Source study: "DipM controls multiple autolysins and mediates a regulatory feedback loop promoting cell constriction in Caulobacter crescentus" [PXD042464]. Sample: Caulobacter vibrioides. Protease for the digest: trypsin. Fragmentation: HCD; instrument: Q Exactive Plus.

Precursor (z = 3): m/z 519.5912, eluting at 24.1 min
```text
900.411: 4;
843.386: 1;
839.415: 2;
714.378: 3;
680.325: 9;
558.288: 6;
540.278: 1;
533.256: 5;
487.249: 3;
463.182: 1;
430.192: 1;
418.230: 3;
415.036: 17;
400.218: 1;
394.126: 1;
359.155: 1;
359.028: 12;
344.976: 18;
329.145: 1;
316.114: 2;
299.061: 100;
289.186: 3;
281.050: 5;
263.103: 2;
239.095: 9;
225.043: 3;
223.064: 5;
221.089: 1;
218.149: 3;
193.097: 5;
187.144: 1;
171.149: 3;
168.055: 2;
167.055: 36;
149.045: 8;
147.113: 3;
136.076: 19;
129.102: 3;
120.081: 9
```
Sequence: KTQEAVGYFDEAAK
Conf.: very strong
PTMs: none
Elemental formula: C69H105N17O24
Calculated mass: 1555.7518 Da
Precursor mass error: -0.0 ppm
Matched intensity: 27%
Bonds covered: 10 of 13
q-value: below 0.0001
Species: Caulobacter vibrioides
Order not fixed by the main ion series: K1-E4
Interpreted peaks:
* 120.08 = imm(F)
* 129.10 = y1-H2O
* 136.08 = imm(Y)
* 147.11 = y1
* 218.15 = y2
* 289.19 = y3
* 316.11 = internal-DEA
* 329.15 = internal-QEA
* 359.16 = internal-TQE
* 400.22 = y4-H2O
* 418.23 = y4
* 430.19 = internal-TQEA
* 463.18 = internal-FDEA
* 487.25 = b4
* 533.26 = y5
* 540.28 = b5-H2O
* 558.29 = b5
* 680.33 = y6
* 714.38 = b7
* 843.39 = y7
* 900.41 = y8